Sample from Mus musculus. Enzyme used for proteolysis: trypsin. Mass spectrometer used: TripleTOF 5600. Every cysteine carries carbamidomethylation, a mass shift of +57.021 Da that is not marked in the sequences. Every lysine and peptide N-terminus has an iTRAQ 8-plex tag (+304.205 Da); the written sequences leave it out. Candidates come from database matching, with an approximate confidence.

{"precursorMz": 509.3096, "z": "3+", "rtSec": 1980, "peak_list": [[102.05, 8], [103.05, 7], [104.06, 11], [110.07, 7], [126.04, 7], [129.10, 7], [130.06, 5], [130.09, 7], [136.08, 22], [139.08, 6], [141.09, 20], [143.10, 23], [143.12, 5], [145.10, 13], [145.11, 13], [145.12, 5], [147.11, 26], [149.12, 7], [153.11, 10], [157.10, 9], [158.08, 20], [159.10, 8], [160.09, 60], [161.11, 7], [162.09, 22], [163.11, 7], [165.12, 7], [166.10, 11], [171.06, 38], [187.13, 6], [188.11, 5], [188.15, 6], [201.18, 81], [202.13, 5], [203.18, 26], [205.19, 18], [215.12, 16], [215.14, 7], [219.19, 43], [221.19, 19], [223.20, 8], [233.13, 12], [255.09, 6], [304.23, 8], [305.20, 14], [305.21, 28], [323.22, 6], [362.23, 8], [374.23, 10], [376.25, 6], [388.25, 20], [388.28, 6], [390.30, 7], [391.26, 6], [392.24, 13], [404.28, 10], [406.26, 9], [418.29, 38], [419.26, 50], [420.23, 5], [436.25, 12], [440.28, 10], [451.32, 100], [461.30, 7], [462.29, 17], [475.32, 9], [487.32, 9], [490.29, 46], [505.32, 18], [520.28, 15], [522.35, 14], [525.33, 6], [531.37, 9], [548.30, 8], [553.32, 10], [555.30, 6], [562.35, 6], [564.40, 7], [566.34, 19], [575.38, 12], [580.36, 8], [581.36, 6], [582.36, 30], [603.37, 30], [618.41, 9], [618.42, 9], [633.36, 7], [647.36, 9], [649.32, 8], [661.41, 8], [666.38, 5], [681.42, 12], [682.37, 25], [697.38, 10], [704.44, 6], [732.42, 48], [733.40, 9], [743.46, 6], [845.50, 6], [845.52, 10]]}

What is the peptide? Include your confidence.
{"NALEIVMK": 0.99}

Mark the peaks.
451.32 y1+
419.26 b1+
732.42 b4+
490.29 b2+
603.37 b3+
582.36 y2+
462.29 a2+
575.38 a3+
681.42 y3+
104.06 M immonium
102.05 E immonium
845.50 b5+
391.26 a1+